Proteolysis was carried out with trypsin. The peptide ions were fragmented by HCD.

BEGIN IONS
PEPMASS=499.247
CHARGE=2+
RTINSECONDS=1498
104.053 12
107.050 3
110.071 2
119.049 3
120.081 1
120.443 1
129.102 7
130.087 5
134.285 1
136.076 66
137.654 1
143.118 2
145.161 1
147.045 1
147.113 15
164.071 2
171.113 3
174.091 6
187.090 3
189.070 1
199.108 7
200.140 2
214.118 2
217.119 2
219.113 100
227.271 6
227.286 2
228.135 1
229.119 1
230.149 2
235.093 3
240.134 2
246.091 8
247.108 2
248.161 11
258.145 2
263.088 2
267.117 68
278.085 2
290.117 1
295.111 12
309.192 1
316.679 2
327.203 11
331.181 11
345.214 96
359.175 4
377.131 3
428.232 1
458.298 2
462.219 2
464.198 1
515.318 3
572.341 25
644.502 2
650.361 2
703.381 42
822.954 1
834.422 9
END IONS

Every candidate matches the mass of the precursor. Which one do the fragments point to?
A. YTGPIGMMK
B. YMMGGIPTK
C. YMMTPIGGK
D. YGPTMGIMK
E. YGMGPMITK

Choice B, YMMGGIPTK.

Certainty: 0.99
Peak assignments: 104.05 -> imm(M), 129.10 -> y_1-H2O, 130.09 -> y_1-NH3, 136.08 -> imm(Y), 143.12 -> internal GI-CO, 147.11 -> y_1, 171.11 -> internal GI, 189.07 -> internal MG, 199.11 -> internal PT, 228.14 -> internal GGI, 230.15 -> y_2-H2O, 235.09 -> internal MM-CO, 246.09 -> internal MGG, 248.16 -> y_2, 263.09 -> internal MM, 267.12 -> a_2, 295.11 -> b_2, 327.20 -> y_3-H2O, 345.21 -> y_3, 359.18 -> internal MGGI, 377.13 -> internal MMGG, 458.30 -> y_4, 515.32 -> y_5, 572.34 -> y_6, 703.38 -> y_7, 834.42 -> y_8